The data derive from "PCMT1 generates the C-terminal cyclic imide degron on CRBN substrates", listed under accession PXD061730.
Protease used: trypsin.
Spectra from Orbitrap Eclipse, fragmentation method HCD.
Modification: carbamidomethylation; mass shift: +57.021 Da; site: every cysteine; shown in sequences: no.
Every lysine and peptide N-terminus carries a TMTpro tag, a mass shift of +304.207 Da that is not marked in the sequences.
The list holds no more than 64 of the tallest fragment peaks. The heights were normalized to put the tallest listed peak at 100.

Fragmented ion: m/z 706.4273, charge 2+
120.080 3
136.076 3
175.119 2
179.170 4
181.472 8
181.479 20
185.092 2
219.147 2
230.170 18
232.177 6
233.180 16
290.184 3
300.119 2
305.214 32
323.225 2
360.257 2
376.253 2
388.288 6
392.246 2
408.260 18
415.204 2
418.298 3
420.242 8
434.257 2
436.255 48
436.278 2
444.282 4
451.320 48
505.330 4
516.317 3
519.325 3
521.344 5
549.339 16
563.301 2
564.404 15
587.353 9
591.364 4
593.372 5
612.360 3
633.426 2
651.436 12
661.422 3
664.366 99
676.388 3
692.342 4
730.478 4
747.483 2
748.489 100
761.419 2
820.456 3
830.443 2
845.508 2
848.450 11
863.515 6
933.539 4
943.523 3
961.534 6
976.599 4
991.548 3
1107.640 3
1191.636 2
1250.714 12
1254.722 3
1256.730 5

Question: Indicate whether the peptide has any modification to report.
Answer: No, there is none to report.

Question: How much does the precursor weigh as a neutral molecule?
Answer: From (m/z − 1.00728) × 2 we get 1410.840 Da.

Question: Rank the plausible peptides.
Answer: MLDPSIK
Match probability: 85%

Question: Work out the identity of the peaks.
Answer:
y1 +K	451.320
y2 +I	564.404
y3 +S	651.436
y4 +P	748.489
y5 +D	863.515
y6 +L	976.599
b1 +M	436.255
b2 +L	549.339
b3 +D	664.366
b4 +P	761.419
b5 +S	848.450
b6 +I	961.534
y3-H2O	633.426
y4-H2O	730.478
y5-H2O	845.508
b5-H2O	830.443
b6-H2O	943.523
a1	408.260
a2	521.344
a5	820.456
a6	933.539
int. PS	185.092
int. DPS	300.119
tag ion	305.214

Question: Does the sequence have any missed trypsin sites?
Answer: No missed cleavages.

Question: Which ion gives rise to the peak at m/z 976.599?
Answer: m/z 976.599 is y6: the last 6 residues (LDPSIK), charge 1+.

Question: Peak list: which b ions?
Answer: b1, b2, b3, b4, b5 and b6.